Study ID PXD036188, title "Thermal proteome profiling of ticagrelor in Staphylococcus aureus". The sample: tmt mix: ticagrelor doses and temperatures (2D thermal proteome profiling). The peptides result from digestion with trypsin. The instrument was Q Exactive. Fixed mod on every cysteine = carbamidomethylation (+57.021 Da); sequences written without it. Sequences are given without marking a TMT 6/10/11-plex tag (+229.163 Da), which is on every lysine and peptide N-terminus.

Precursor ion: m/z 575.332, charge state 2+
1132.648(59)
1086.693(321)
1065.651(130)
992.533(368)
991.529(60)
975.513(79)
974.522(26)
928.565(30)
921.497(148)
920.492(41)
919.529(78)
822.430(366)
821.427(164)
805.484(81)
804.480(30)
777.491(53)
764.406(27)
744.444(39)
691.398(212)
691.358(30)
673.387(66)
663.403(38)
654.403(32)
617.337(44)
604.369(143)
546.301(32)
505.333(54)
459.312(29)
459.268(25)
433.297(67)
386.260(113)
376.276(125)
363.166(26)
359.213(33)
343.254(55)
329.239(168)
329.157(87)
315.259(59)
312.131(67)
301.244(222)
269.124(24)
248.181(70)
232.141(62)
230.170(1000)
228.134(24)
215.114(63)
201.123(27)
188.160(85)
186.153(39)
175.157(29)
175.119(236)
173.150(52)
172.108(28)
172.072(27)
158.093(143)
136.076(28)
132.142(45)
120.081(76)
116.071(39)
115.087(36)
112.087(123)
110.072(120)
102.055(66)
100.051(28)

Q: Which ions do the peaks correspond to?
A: y1 +R 175.12, y2 +G 232.14, y4 +LN 459.27, y5 +S 546.30, y6 +A 617.34, y7 +F 764.41, y8 +G 821.43, b1 +V 329.24, b2 +G 386.26, b4 +FA 604.37, b5 +S 691.40, b6 +L 804.48, y1-NH3 158.09, y2-NH3 215.11, y3-NH3 329.16, b5-H2O 673.39, a1 301.24, a3 505.33, a5 663.40, internal GFAS 363.17, Imm-R-NH3 112.09, Imm-F 120.08, whole tag 230.17

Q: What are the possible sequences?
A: VGFASLNGR (almost certain)

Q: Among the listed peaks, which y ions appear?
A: y1, y2, y4, y5, y6, y7 and y8.

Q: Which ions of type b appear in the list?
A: b1, b2, b4, b5 and b6.

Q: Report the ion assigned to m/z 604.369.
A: m/z: 604.369 | Ion: b4 | Description: the first 4 residues (VGFA), charge 1+

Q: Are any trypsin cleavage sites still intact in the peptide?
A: Missed cleavages: none.